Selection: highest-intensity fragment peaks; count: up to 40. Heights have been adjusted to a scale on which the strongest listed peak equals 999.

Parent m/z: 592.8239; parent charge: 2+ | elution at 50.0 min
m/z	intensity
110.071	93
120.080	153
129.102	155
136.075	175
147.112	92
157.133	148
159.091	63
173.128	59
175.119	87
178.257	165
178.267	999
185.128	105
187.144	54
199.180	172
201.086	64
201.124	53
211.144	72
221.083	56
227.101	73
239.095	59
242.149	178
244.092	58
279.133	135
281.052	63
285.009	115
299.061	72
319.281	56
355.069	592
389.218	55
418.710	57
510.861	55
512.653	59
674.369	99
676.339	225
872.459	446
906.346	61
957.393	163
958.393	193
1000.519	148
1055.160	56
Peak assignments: 120.08 is immonium F, 157.13 is a2, 175.12 is y1, 185.13 is b2, 242.15 is b3, 676.34 is y6, 872.46 is y8, 1000.52 is y10
Match: ALGAPVPAFEGR, 0.90
PTMs: none | Elemental formula: C54H85N15O15 | Calculated mass: 1183.6350 Da | Cleavages seen: 5 of 11 | From protein: Agrin (AGRN, A0A096P2E3) | Position in protein: 1368-1379 | Measured neutral mass: 1183.633 Da | Residues whose order the peaks leave open: A1-L2, P5-V6, P7-G11

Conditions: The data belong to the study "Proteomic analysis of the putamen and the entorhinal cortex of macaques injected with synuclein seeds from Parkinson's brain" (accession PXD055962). Putamen and entorhinal cortex patches lysed in RIPA; 5 µg protein short SDS-PAGE, in-gel trypsin digestion, peptide extraction; label-free LC-MS/MS on Orbitrap Fusion Lumos. Recorded for this sample: organism: Papio (baboon). Protease: trypsin. MS/MS on Orbitrap Fusion Lumos, fragmentation by HCD.